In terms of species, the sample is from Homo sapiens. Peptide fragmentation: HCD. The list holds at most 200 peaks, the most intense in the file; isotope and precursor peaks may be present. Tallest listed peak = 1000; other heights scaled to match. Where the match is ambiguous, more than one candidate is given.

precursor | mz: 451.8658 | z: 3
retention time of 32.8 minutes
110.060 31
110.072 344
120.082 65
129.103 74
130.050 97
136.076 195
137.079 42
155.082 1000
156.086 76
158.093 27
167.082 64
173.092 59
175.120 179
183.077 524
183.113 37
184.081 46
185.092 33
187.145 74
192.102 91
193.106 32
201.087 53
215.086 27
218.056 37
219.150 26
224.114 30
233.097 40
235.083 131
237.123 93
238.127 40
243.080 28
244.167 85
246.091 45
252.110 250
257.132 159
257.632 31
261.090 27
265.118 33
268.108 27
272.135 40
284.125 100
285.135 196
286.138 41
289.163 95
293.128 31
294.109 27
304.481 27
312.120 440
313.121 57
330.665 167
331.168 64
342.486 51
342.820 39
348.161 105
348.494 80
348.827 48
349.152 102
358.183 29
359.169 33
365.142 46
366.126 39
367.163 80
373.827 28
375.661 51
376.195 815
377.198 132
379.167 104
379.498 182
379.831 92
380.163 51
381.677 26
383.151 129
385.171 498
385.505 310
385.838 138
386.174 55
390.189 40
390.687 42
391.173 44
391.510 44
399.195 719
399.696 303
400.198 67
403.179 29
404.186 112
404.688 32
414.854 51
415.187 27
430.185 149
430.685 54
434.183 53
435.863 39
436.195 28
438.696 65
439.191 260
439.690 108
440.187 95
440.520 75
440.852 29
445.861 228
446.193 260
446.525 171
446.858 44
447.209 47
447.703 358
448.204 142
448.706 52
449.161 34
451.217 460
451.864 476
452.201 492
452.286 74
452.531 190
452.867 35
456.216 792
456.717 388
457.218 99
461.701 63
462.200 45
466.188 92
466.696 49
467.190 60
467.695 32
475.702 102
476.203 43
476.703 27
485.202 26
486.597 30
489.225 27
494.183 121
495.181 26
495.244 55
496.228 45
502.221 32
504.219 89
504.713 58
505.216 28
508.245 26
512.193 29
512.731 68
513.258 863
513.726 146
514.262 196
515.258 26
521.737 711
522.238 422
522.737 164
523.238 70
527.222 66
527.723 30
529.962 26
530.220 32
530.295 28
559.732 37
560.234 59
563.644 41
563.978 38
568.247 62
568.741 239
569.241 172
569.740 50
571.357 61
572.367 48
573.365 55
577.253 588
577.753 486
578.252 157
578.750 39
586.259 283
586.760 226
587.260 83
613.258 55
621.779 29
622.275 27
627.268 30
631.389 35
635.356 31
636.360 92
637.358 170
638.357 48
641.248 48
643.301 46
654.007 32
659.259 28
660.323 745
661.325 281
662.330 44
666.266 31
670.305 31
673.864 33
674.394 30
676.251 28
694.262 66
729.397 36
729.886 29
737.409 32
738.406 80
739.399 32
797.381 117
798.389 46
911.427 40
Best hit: [Gln->pyro-Glu]-QAEMNHFHSNR
Probability: 99%
Other candidates: none
Mods: cyclisation to pyroglutamate on the N-terminus
Elemental formula: C56H80N20O18S
Theoretical neutral mass: 1352.5680 Da
Precursor neutral mass: 1352.576 Da
Ion assignments: a2 (155.082), y4 (513.258), y3 (376.195), y7++ (456.216), y5 (660.323), y6++ (399.195), y8++ (521.737), y9-H2O++ (577.253), b2 (183.077), precursor+++ isotope (452.201), y9-H2O++ isotope (577.753), precursor+++ (451.864), b3 (312.120), y8++ isotope (522.238), y7++ isotope (456.717), y7-NH3++ (447.703), Imm-H (110.072), y6++ isotope (399.696), y9++ (586.259), y5 isotope (661.325), precursor-NH3+++ (446.193), NH internal (252.110), precursor-H2O+++ (445.861), y9++ isotope (586.760), HF internal (285.135), y4 isotope (514.262), precursor+++ 2nd isotope (452.531), y1 (175.120), precursor-NH3+++ isotope (446.525), y5++ (330.665), y8++ 2nd isotope (522.737), y4++ (257.132), y9-H2O++ 2nd isotope (578.252), y7-NH3++ isotope (448.204), y3 isotope (377.198), MNH internal (383.151), y6 (797.381), y8+++ (348.161), a3 (284.125), y7++ 2nd isotope (457.218), y2 (289.163), y9++ 2nd isotope (587.260), y8+++ isotope (348.494), a2 isotope (156.086), y8++ 3rd isotope (523.238), y8-H2O++ (512.731), y6++ 2nd isotope (400.198), b6 (694.262), Imm-F (120.082), y5++ isotope (331.168), AE-CO internal (173.092), b3 isotope (313.121), y4-H2O (495.244), y10-NH3++ (613.258), AE internal (201.087), y7-NH3++ 2nd isotope (448.706), y10+++ (414.854), y8+++ 2nd isotope (348.827), y7-H2O++ (447.209), b2 isotope (184.081), y5-NH3 (643.301), y6 isotope (798.389), y4-NH3 (496.228), MN internal (246.091), y9+++ isotope (391.510), precursor-NH3+++ 2nd isotope (446.858), y9+++ (391.173), y5 2nd isotope (662.330), HF internal isotope (286.138), EM-CO internal (233.097), y6-H2O++ (390.189), y7 (911.427), y2-NH3 (272.135), y9-H2O++ 3rd isotope (578.750), precursor+++ 3rd isotope (452.867), y3-NH3 (359.169), MNHF internal (530.220), y4++ isotope (257.632), a6 (666.266), NH-CO internal (224.114), y10++ (621.779), EMNH internal (512.193), y3-H2O (358.183), EM-H2O internal (243.080), b6-H2O (676.251), EM internal (261.090), y10++ isotope (622.275), y1-NH3 (158.093), b3-H2O (294.109), y10+++ isotope (415.187)